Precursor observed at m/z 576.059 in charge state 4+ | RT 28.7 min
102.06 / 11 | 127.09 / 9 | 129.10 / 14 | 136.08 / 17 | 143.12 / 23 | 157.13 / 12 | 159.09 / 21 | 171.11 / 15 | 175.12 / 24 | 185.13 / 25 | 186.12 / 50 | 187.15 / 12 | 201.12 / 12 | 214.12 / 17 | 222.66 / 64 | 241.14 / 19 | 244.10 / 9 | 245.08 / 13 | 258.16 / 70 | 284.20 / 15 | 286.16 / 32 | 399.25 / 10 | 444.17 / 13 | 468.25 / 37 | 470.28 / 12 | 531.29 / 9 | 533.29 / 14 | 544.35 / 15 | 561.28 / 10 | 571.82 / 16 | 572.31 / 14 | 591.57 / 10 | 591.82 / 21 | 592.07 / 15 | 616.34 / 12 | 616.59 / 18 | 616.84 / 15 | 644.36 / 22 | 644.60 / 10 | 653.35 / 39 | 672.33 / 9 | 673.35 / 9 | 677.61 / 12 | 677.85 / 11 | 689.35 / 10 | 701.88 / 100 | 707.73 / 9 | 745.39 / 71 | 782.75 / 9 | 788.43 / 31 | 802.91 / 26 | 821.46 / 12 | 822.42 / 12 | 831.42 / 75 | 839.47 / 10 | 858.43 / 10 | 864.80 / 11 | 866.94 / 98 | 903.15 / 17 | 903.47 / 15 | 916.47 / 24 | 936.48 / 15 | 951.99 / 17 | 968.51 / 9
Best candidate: WVLAVAGDSPYTRPEDLAGKR
Reliability: very strong
Modifications: none; Molecular formula: C103H161N29O31; Intensity explained: 64%; Bonds covered: 13 of 20; Protein match: ATP phosphoribosyltransferase (hisG, P62364); Residues: 101-121; Organism: Nitratidesulfovibrio vulgaris; Observed mass: 2300.207 Da; Order not shown by the fragments: W1-V2, T12-P14, E15-D16, L17-K20
Fragment ions: {"102.06": "imm E", "136.08": "imm Y", "143.12": "int AV-CO", "157.13": "int LA-CO", "159.09": "imm W", "171.11": "int AV", "175.12": "y1", "185.13": "int LA", "186.12": "int GK", "244.10": "int AGD", "245.08": "int ED", "258.16": "a2", "284.20": "int VLA", "286.16": "b2", "468.25": "y12+++", "470.28": "b4", "544.35": "y5", "571.82": "y10++", "653.35": "y11++", "701.88": "y12++", "745.39": "y13++", "788.43": "y7", "802.91": "y14++", "831.42": "y15++", "858.43": "y16-NH3++", "866.94": "y16++", "916.47": "y17++", "951.99": "y18++"}

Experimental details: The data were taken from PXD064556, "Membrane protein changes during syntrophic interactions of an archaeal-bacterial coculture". Species in the dataset: Nitratidesulfovibrio vulgaris str. Hildenborough and Methanococcus maripaludis S2. Experimental condition: material: whole cells; medium: CCMA medium, anaerobic, 37 °C; time: stationary phase. Proteins were digested with trypsin. Setup: Orbitrap Exploris 480, HCD.